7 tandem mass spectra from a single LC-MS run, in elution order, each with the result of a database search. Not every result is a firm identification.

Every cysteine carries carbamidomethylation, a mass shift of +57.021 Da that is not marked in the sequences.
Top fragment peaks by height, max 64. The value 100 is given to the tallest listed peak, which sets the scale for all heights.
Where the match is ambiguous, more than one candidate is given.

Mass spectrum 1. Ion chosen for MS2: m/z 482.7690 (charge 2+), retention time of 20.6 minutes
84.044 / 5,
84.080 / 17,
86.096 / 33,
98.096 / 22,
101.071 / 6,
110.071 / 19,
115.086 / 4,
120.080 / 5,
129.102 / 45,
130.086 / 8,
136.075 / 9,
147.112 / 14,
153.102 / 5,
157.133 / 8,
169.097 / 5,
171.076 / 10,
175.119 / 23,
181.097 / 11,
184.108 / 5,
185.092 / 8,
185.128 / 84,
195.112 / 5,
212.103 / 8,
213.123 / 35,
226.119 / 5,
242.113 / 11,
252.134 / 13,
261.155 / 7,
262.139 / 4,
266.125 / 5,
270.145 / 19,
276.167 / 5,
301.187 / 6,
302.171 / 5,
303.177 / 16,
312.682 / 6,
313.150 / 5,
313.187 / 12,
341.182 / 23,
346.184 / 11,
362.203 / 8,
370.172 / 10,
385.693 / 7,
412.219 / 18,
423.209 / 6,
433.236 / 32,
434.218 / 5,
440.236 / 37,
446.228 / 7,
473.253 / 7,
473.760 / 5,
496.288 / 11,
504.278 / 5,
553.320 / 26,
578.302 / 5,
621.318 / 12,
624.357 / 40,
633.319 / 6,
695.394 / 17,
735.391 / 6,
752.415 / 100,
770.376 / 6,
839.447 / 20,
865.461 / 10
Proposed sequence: [Delta:H(2)C(2)]-VSGAAIHQR, leaning, 80%
Peaks accounted for:
84.044 / 5 "immonium Q-NH3",
84.080 / 17 "?",
86.096 / 33 "immonium L/I",
98.096 / 22 "a1+",
101.071 / 6 "immonium Q",
110.071 / 19 "immonium H",
115.086 / 4 "?",
120.080 / 5 "?",
129.102 / 45 "?",
130.086 / 8 "?",
136.075 / 9 "?",
147.112 / 14 "?",
153.102 / 5 "?",
157.133 / 8 "?",
169.097 / 5 "?",
171.076 / 10 "?",
175.119 / 23 "y1+",
181.097 / 11 "?",
184.108 / 5 "?",
185.092 / 8 "?",
185.128 / 84 "a2+",
195.112 / 5 "b2-H2O+",
212.103 / 8 "?",
213.123 / 35 "b2+",
226.119 / 5 "?",
242.113 / 11 "?",
252.134 / 13 "b3-H2O+",
261.155 / 7 "?",
262.139 / 4 "?",
266.125 / 5 "internal-HQ",
270.145 / 19 "b3+",
276.167 / 5 "?",
301.187 / 6 "?",
302.171 / 5 "?",
303.177 / 16 "y2+",
312.682 / 6 "y5++",
313.150 / 5 "?",
313.187 / 12 "a4+",
341.182 / 23 "b4+",
346.184 / 11 "?",
362.203 / 8 "?",
370.172 / 10 "?",
385.693 / 7 "?",
412.219 / 18 "b5+",
423.209 / 6 "y3-NH3+",
433.236 / 32 "?",
434.218 / 5 "?",
440.236 / 37 "y3+",
446.228 / 7 "?",
473.253 / 7 "?",
473.760 / 5 "prec-H2O++",
496.288 / 11 "?",
504.278 / 5 "?",
553.320 / 26 "y4+",
578.302 / 5 "?",
621.318 / 12 "?",
624.357 / 40 "y5+",
633.319 / 6 "?",
695.394 / 17 "y6+",
735.391 / 6 "y7-NH3+",
752.415 / 100 "y7+",
770.376 / 6 "?",
839.447 / 20 "y8+",
865.461 / 10 "?"

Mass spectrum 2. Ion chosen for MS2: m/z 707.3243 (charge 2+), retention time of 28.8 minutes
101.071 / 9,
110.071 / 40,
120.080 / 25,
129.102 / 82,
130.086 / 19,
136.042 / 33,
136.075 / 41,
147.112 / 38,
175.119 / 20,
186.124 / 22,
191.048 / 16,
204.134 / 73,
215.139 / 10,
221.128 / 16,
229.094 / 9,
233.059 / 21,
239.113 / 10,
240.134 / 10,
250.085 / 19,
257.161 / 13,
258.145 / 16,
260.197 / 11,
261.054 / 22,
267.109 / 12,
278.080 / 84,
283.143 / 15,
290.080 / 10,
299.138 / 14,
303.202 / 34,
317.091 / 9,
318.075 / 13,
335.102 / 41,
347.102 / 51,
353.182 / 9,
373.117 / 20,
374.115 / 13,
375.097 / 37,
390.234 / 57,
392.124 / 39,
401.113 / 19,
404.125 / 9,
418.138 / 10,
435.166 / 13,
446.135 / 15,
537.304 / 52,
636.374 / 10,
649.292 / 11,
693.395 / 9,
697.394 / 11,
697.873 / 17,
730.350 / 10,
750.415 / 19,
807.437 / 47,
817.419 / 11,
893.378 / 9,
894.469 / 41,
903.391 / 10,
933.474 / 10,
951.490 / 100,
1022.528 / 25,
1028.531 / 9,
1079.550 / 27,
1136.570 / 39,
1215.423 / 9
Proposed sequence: M[Dioxidation]NGGAGSGGGVFSVGK, fairly confident, 90%
Calculated monoisotopic mass: 1412.6354 Da | Species: Prevotella intermedia
Peaks accounted for:
101.071 / 9 "?",
110.071 / 40 "?",
120.080 / 25 "immonium F",
129.102 / 82 "y1-H2O+",
130.086 / 19 "y1-NH3+",
136.042 / 33 "a1+",
136.075 / 41 "?",
147.112 / 38 "y1+",
175.119 / 20 "?",
186.124 / 22 "y2-H2O+",
191.048 / 16 "?",
204.134 / 73 "y2+",
215.139 / 10 "?",
221.128 / 16 "?",
229.094 / 9 "internal-NGG",
233.059 / 21 "?",
239.113 / 10 "?",
240.134 / 10 "?",
250.085 / 19 "a2+",
257.161 / 13 "?",
258.145 / 16 "?",
260.197 / 11 "?",
261.054 / 22 "b2-NH3+",
267.109 / 12 "?",
278.080 / 84 "b2+",
283.143 / 15 "?",
290.080 / 10 "?",
299.138 / 14 "?",
303.202 / 34 "y3+",
317.091 / 9 "b3-H2O+",
318.075 / 13 "b3-NH3+",
335.102 / 41 "b3+",
347.102 / 51 "?",
353.182 / 9 "?",
373.117 / 20 "?",
374.115 / 13 "b4-H2O+",
375.097 / 37 "b4-NH3+",
390.234 / 57 "y4+",
392.124 / 39 "b4+",
401.113 / 19 "?",
404.125 / 9 "?",
418.138 / 10 "?",
435.166 / 13 "?",
446.135 / 15 "b5-NH3+",
537.304 / 52 "y5+",
636.374 / 10 "y6+",
649.292 / 11 "?",
693.395 / 9 "y7+",
697.394 / 11 "?",
697.873 / 17 "?",
730.350 / 10 "?",
750.415 / 19 "y8+",
807.437 / 47 "y9+",
817.419 / 11 "?",
893.378 / 9 "?",
894.469 / 41 "y10+",
903.391 / 10 "?",
933.474 / 10 "y11-H2O+",
951.490 / 100 "y11+",
1022.528 / 25 "y12+",
1028.531 / 9 "?",
1079.550 / 27 "y13+",
1136.570 / 39 "y14+",
1215.423 / 9 "?"

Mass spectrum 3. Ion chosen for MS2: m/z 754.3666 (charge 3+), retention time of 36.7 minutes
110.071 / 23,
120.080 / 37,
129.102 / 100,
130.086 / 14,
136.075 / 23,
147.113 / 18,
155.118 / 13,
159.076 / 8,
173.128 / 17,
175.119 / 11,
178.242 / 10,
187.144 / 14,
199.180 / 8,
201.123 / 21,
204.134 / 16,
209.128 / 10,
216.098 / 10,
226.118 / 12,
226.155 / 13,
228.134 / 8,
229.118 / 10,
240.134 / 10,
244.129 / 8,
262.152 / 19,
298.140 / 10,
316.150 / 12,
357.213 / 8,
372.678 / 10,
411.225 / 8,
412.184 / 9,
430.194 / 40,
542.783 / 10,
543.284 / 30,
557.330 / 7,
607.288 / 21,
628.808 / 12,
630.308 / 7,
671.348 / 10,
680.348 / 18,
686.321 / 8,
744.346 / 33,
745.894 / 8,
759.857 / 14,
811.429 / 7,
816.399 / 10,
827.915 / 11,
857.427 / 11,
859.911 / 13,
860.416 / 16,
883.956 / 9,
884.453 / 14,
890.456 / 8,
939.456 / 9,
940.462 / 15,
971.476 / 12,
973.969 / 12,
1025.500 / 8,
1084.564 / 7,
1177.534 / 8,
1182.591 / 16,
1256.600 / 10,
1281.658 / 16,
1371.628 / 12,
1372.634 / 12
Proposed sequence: not identified

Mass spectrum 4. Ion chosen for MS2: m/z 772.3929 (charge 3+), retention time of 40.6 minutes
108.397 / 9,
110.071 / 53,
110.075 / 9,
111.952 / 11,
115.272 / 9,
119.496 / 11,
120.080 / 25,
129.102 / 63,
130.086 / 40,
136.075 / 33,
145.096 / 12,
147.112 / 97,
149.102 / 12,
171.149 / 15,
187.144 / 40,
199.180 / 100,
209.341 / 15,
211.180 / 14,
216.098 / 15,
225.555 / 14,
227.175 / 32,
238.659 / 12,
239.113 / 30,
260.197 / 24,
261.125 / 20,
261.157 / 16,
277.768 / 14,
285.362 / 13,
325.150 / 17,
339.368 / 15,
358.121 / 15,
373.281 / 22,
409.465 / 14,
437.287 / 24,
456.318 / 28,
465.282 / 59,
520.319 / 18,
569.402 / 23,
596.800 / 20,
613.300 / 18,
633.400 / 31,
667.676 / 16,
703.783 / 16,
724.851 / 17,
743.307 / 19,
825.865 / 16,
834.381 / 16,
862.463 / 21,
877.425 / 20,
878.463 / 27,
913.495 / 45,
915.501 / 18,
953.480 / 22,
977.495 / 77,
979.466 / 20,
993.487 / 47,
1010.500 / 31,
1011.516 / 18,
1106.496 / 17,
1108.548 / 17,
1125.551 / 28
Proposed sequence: IITHP[Oxidation]NFNGNTLDNDIM[Oxidation]LIK, leaning, 65%
Peaks accounted for:
108.397 / 9 "?",
110.071 / 53 "immonium H",
110.075 / 9 "?",
111.952 / 11 "?",
115.272 / 9 "?",
119.496 / 11 "?",
120.080 / 25 "immonium F",
129.102 / 63 "y1-H2O+",
130.086 / 40 "y1-NH3+",
136.075 / 33 "?",
145.096 / 12 "?",
147.112 / 97 "y1+",
149.102 / 12 "?",
171.149 / 15 "?",
187.144 / 40 "y3++",
199.180 / 100 "a2+",
209.341 / 15 "?",
211.180 / 14 "?",
216.098 / 15 "internal-NT",
225.555 / 14 "?",
227.175 / 32 "b2+",
238.659 / 12 "?",
239.113 / 30 "internal-TH",
260.197 / 24 "y2+",
261.125 / 20 "internal-IM[Oxidation]",
261.157 / 16 "?",
277.768 / 14 "?",
285.362 / 13 "?",
325.150 / 17 "?",
339.368 / 15 "?",
358.121 / 15 "?",
373.281 / 22 "y3+",
409.465 / 14 "?",
437.287 / 24 "a4+",
456.318 / 28 "y4-CH4SO+",
465.282 / 59 "b4+",
520.319 / 18 "y4+",
569.402 / 23 "y5-CH4SO+",
596.800 / 20 "?",
613.300 / 18 "b11++",
633.400 / 31 "y5+",
667.676 / 16 "?",
703.783 / 16 "?",
724.851 / 17 "?",
743.307 / 19 "?",
825.865 / 16 "?",
834.381 / 16 "?",
862.463 / 21 "y7+",
877.425 / 20 "?",
878.463 / 27 "?",
913.495 / 45 "y8-CH4SO+",
915.501 / 18 "?",
953.480 / 22 "b8+",
977.495 / 77 "y8+",
979.466 / 20 "?",
993.487 / 47 "?",
1010.500 / 31 "b9+",
1011.516 / 18 "?",
1106.496 / 17 "?",
1108.548 / 17 "?",
1125.551 / 28 "?"

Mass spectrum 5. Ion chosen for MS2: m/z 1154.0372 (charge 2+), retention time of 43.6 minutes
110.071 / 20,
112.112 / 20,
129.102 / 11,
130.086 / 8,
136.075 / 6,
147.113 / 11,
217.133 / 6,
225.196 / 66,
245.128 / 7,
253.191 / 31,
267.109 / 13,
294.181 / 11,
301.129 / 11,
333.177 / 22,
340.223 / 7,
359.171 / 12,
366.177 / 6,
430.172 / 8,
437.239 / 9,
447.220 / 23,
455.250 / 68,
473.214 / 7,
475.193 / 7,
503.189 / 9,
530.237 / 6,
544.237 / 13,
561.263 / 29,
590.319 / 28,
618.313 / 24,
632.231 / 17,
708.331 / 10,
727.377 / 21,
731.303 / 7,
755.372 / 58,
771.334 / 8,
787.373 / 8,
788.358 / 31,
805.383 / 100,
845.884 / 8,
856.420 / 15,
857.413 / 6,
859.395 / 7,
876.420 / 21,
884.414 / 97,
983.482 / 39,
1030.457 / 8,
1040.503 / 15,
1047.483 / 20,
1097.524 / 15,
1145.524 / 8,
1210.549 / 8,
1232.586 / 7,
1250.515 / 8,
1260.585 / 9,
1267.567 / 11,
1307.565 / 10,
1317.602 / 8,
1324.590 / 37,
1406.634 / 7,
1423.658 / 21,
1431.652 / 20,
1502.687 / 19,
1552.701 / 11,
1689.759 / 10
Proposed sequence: [Delta:H(2)C(2)]-LISDYHEVGGYGNAPFNNGEK, fairly confident, 90%
Calculated monoisotopic mass: 2306.0604 Da | Species: Prevotella intermedia
Peaks accounted for:
110.071 / 20 "immonium H",
112.112 / 20 "a1+",
129.102 / 11 "y1-H2O+",
130.086 / 8 "y1-NH3+",
136.075 / 6 "immonium Y",
147.113 / 11 "y1+",
217.133 / 6 "internal-PF-CO",
225.196 / 66 "a2+",
245.128 / 7 "internal-PF",
253.191 / 31 "b2+",
267.109 / 13 "internal-HE",
294.181 / 11 "?",
301.129 / 11 "internal-YH",
333.177 / 22 "y3+",
340.223 / 7 "b3+",
359.171 / 12 "internal-PFN",
366.177 / 6 "internal-HEV",
430.172 / 8 "internal-YHE",
437.239 / 9 "b4-H2O+",
447.220 / 23 "y4+",
455.250 / 68 "b4+",
473.214 / 7 "internal-PFNN",
475.193 / 7 "?",
503.189 / 9 "internal-SDYH",
530.237 / 6 "internal-PFNNG",
544.237 / 13 "y5-NH3+",
561.263 / 29 "y5+",
590.319 / 28 "a5+",
618.313 / 24 "b5+",
632.231 / 17 "?",
708.331 / 10 "y6+",
727.377 / 21 "a6+",
731.303 / 7 "?",
755.372 / 58 "b6+",
771.334 / 8 "?",
787.373 / 8 "y7-H2O+",
788.358 / 31 "y7-NH3+",
805.383 / 100 "y7+",
845.884 / 8 "?",
856.420 / 15 "a7+",
857.413 / 6 "?",
859.395 / 7 "y8-NH3+",
876.420 / 21 "y8+",
884.414 / 97 "b7+",
983.482 / 39 "b8+",
1030.457 / 8 "y10-NH3+",
1040.503 / 15 "b9+",
1047.483 / 20 "y10+",
1097.524 / 15 "b10+",
1145.524 / 8 "prec-NH3++",
1210.549 / 8 "y11+",
1232.586 / 7 "a11+",
1250.515 / 8 "?",
1260.585 / 9 "b11+",
1267.567 / 11 "y12+",
1307.565 / 10 "y13-NH3+",
1317.602 / 8 "b12+",
1324.590 / 37 "y13+",
1406.634 / 7 "y14-NH3+",
1423.658 / 21 "y14+",
1431.652 / 20 "b13+",
1502.687 / 19 "b14+",
1552.701 / 11 "y15+",
1689.759 / 10 "y16+"

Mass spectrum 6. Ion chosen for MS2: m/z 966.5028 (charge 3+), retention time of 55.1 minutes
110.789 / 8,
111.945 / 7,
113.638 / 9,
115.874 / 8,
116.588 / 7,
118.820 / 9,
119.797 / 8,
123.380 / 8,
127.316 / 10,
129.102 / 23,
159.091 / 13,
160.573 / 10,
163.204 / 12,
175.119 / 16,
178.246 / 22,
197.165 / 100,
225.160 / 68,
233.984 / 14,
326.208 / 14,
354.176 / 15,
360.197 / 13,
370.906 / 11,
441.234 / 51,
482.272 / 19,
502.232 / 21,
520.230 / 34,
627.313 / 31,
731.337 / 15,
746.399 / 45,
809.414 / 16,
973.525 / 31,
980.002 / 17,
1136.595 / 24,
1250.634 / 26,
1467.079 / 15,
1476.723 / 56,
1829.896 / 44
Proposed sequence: [Delta:H(2)C(2)]-VVTDWVTIKPNAAPENYNILICGQR, fairly confident, 90%
Calculated monoisotopic mass: 2896.4905 Da
Peaks accounted for:
110.789 / 8 "?",
111.945 / 7 "?",
113.638 / 9 "?",
115.874 / 8 "?",
116.588 / 7 "?",
118.820 / 9 "?",
119.797 / 8 "?",
123.380 / 8 "?",
127.316 / 10 "?",
129.102 / 23 "?",
159.091 / 13 "immonium W",
160.573 / 10 "?",
163.204 / 12 "?",
175.119 / 16 "y1+",
178.246 / 22 "?",
197.165 / 100 "a2+",
225.160 / 68 "b2+",
233.984 / 14 "?",
326.208 / 14 "b3+",
354.176 / 15 "internal-PNAA",
360.197 / 13 "y3+",
370.906 / 11 "?",
441.234 / 51 "b4+",
482.272 / 19 "?",
502.232 / 21 "internal-VTDW",
520.230 / 34 "y4+",
627.313 / 31 "b5+",
731.337 / 15 "internal-PENYNI",
746.399 / 45 "y6+",
809.414 / 16 "b7-H2O+",
973.525 / 31 "y8+",
980.002 / 17 "?",
1136.595 / 24 "y9+",
1250.634 / 26 "y10+",
1467.079 / 15 "?",
1476.723 / 56 "y12+",
1829.896 / 44 "y16+"

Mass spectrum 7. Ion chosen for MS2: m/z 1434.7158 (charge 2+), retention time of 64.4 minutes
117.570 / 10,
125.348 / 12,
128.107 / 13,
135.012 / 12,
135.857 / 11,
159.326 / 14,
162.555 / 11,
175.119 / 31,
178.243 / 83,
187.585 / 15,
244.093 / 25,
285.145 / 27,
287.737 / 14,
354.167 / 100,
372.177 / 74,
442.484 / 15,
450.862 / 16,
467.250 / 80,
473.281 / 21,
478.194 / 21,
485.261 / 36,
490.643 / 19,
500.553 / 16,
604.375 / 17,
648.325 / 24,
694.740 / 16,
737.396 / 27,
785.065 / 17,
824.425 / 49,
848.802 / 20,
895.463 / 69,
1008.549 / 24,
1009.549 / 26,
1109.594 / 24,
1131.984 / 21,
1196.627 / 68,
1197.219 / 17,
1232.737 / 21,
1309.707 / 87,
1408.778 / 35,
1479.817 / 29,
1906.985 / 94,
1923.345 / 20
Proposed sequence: [Acetyl]-LESIYAQDPSNEAVLSTLASTYNALR, fairly confident, 90%
Calculated monoisotopic mass: 2867.4189 Da
Peaks accounted for:
117.570 / 10 "?",
125.348 / 12 "?",
128.107 / 13 "a1+",
135.012 / 12 "?",
135.857 / 11 "?",
159.326 / 14 "?",
162.555 / 11 "?",
175.119 / 31 "y1+",
178.243 / 83 "?",
187.585 / 15 "?",
244.093 / 25 "internal-QD",
285.145 / 27 "b2+",
287.737 / 14 "?",
354.167 / 100 "b3-H2O+",
372.177 / 74 "b3+",
442.484 / 15 "?",
450.862 / 16 "?",
467.250 / 80 "b4-H2O+",
473.281 / 21 "y4+",
478.194 / 21 "internal-YAQD",
485.261 / 36 "b4+",
490.643 / 19 "?",
500.553 / 16 "?",
604.375 / 17 "?",
648.325 / 24 "b5+",
694.740 / 16 "?",
737.396 / 27 "y6+",
785.065 / 17 "?",
824.425 / 49 "y7+",
848.802 / 20 "?",
895.463 / 69 "y8+",
1008.549 / 24 "y9+",
1009.549 / 26 "y9+ M+1",
1109.594 / 24 "y10+",
1131.984 / 21 "?",
1196.627 / 68 "y11+",
1197.219 / 17 "?",
1232.737 / 21 "?",
1309.707 / 87 "y12+",
1408.778 / 35 "y13+",
1479.817 / 29 "y14+",
1906.985 / 94 "y18+",
1923.345 / 20 "?"

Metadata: Source organism: Prevotella intermedia ATCC 25611 = DSM 20706. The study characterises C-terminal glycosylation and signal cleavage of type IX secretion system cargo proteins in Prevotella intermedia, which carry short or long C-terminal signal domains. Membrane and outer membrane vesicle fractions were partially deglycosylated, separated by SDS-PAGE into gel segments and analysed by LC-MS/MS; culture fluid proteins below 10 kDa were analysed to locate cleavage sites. The sample: strain: ATCC 25611; medium: brain-heart infusion and tryptic soy broth with hemin, vitamin K and cysteine; time: 24 h growth. The digestion used trypsin. The measurements were made on Orbitrap Fusion Lumos.